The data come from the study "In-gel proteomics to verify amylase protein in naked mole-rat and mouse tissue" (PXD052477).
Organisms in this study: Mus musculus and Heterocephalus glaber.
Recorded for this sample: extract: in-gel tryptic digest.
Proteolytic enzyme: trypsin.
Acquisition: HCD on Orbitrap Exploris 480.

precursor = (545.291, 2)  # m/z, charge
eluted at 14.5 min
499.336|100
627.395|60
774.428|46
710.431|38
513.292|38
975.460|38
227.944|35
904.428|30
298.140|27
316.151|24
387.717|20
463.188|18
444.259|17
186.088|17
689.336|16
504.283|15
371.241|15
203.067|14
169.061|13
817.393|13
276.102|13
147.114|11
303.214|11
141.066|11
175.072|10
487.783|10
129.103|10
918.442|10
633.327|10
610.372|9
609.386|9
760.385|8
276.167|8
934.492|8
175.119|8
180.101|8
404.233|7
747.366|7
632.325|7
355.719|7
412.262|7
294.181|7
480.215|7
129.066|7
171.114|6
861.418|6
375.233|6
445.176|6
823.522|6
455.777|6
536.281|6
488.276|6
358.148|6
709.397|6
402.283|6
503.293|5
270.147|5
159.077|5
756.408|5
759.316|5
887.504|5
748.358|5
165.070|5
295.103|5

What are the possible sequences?
DSLM[+15.9949]QPVRK
Estimated probability: 99%
Other contenders: -

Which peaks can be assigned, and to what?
{"147.114": "y1", "303.214": "y2", "402.283": "y3", "499.336": "y4", "627.395": "y5", "774.428": "y6", "387.717": "y6(2+)", "887.504": "y7", "444.259": "y7(2+)", "487.783": "y8(2+)", "203.067": "b2", "316.151": "b3", "463.188": "b4", "129.103": "y1-H2O", "610.372": "y5-NH3", "710.431": "y6-CH4SO", "355.719": "y6-CH4SO(2+)", "823.522": "y7-CH4SO", "412.262": "y7-CH4SO(2+)", "455.777": "y8-CH4SO(2+)", "298.140": "b3-H2O", "445.176": "b4-H2O", "175.072": "a2", "513.292": "prec-CH4SO(2+)", "536.281": "prec-H2O(2+)", "276.102": "int(M[+15.9949]Q)"}

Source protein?
Vacuolar protein sorting-associated protein 4A (Vps4a, Q8VEJ9, Mus musculus), residues 340 to 348 (other genes whose proteins hold it: 2).

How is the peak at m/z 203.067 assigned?
The ion at m/z 203.067 is b2, corresponding to the first 2 residues (DS), charge 1+.